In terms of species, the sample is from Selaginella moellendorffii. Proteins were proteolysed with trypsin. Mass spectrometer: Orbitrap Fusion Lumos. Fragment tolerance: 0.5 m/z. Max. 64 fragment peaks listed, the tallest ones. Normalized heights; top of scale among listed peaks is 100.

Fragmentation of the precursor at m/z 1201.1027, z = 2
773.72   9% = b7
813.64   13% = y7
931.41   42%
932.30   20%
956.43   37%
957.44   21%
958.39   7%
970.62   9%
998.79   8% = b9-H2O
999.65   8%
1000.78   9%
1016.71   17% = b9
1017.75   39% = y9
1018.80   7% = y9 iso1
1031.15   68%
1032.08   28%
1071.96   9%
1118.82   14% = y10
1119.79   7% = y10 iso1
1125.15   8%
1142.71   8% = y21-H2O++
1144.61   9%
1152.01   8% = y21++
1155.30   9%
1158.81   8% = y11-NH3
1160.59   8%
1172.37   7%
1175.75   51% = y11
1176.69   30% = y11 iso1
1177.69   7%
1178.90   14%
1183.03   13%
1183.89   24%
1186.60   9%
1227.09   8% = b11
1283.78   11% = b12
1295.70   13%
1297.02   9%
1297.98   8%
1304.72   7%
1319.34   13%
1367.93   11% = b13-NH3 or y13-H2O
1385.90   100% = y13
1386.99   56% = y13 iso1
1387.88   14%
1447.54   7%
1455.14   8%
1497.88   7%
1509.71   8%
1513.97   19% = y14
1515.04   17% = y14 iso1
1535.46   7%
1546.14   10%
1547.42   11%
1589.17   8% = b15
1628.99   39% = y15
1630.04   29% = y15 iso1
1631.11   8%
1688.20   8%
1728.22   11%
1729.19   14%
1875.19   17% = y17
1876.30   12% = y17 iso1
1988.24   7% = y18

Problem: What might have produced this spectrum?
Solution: VSNIIFVDQPIGTGFSYSSDVR
Estimated confidence: 99%

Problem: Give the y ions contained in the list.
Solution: y7, y9, y10, y11, y13, y14, y15, y17, y18 and y21.

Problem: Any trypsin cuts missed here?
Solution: No, none.